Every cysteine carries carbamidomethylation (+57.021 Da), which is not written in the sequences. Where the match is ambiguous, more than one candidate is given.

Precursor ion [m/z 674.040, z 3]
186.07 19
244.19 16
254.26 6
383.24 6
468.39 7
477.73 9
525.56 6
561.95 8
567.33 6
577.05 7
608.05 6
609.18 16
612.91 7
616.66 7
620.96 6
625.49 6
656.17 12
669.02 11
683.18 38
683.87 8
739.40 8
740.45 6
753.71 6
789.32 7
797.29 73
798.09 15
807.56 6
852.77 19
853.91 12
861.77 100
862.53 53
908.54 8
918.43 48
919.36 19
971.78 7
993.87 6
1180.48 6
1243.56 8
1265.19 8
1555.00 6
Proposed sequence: ANIEDINEADLVRPLLPK (prob. 99%)
Modified residues: none
Calculated mass: 2019.1001 Da
Matched intensity: 56%
Source protein: Protein SON (SON, P18583)
Neutral mass: 2019.098 Da
Specificity: one end was not made by the enzyme
Order not shown by the fragments: A1-N2, N7-D10, L11-R13, P14-L16, P17-K18
Fragment matches: y2 +PK 244.19 | y5 +PLL 567.33 | y8++ +LVR 468.39 | y12++ 683.18 | y13++ +I 739.40 | y14++ +D 797.29 | y15++ +E 861.77 | y16++ +I 918.43 | b2 +AN 186.07 | b6 656.17 | b11-H2O 1180.48 | y15-H2O++ or y15-NH3++ 852.77

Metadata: The sample was obtained from Homo sapiens. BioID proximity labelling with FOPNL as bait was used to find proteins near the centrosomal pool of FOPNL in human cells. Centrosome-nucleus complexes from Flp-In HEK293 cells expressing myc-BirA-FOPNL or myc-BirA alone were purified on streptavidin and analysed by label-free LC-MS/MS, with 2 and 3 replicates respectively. The sample: strain: HEK293 Flp-In T-REx; material: centrosome-nucleus complexes; extract: streptavidin pull-down (BioID). The sample was digested using trypsin. How were the spectra acquired? On Orbitrap Fusion, using CID. Fragments were measured at unit resolution, so match them within 0.5 m/z.